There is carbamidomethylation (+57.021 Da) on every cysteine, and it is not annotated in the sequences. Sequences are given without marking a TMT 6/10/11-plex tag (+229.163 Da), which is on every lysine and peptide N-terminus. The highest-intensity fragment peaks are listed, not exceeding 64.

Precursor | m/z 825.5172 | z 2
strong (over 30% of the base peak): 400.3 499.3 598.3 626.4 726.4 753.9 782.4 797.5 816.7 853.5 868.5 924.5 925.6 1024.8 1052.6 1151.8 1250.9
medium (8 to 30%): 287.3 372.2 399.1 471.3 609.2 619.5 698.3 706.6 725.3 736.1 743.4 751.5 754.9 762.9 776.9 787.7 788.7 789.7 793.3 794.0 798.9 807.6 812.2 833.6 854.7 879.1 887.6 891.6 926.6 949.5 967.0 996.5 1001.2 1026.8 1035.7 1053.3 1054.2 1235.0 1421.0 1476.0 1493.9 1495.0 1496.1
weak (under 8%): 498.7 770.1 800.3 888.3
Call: GLVVQAAGVPILQR (very high, 99%)
Calculated mass: 1649.0191 Da; Mass error: +0.4 ppm; Intensity explained: 49%; Bonds covered: 10 of 13; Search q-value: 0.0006; Protein: tRNA-splicing endonuclease positive effector (PAPYR_10549, A0ABQ8U5S2); Protein positions: 917-930; Taxon: Paratrimastix pyriformis; Observed mass: 1649.020 Da
Matched peaks: 287.3 [b1+], 372.2 [a2+], 400.3 [b2+], 471.3 [a3+], 499.3 [b3+], 598.3 [b4+], 626.4 [y5+], 725.3 [y6+], 726.4 [b5+], 782.4 [y7+], 797.5 [b6+], 816.7 [precursor-H2O++], 853.5 [y8+], 868.5 [b7+], 924.5 [y9+], 1052.6 [y10+], 1151.8 [y11+], 1476.0 [b13+]

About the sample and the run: The sample was obtained from Paratrimastix pyriformis. Sample details: material: cells; tmt channels: differential centrifugation subcellular fractions (LOPIT). The digesting enzyme was trypsin. Instrument and fragmentation method: Orbitrap Fusion, CID. MS2 resolution: low (0.5 m/z tolerance).